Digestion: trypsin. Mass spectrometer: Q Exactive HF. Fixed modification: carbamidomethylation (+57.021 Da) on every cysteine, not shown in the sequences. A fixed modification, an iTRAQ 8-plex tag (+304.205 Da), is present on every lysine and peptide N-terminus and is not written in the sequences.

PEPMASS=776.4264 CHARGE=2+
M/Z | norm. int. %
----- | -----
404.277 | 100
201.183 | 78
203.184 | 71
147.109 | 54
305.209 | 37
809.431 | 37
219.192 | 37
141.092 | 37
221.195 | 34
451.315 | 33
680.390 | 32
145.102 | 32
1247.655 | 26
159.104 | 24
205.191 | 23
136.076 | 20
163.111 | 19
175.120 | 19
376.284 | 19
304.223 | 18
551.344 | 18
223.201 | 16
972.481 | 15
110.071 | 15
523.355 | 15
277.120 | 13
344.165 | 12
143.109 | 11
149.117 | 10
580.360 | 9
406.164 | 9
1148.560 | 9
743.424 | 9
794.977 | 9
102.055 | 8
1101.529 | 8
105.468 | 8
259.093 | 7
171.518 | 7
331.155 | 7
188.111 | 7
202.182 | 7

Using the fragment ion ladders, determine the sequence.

Given a precursor m/z of 776.4264 and a charge of 2+, the neutral mass equals 1550.838 Da.

y series | from C-terminus | start H2O + H+ (19.018):
y1 451.315: +432.297 = K(+304.21)
y2 580.360: +129.045 = E
y3 743.424: +163.064 = Y
y? 1148.560: +405.136 = an open gap
What remains between the final y ion and the whole peptide (MH+)? 403.29 = V with the terminal +304.21

For the b series, read from the N-terminus and start from a proton (1.007):
b1 404.277: +403.270 = V with the terminal +304.21
b2 551.344: +147.067 = F
b3 680.390: +129.046 = E
b4 809.431: +129.041 = E
b5 972.481: +163.050 = Y
b6 1101.529: +129.048 = E
Spacing between the final b ion and MH+ minus water: 432.31 = K(+304.21)

The spectrum matches VFEEYEK, whose calculated mass is 1550.844 Da.

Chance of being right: 0.99
Ion assignments:
451.315 y1
580.360 y2
743.424 y3
1148.560 y6
404.277 b1
551.344 b2
680.390 b3
809.431 b4
972.481 b5
1101.529 b6
376.284 a1
523.355 a2
102.055 immonium E
136.076 immonium Y
305.209 intact tag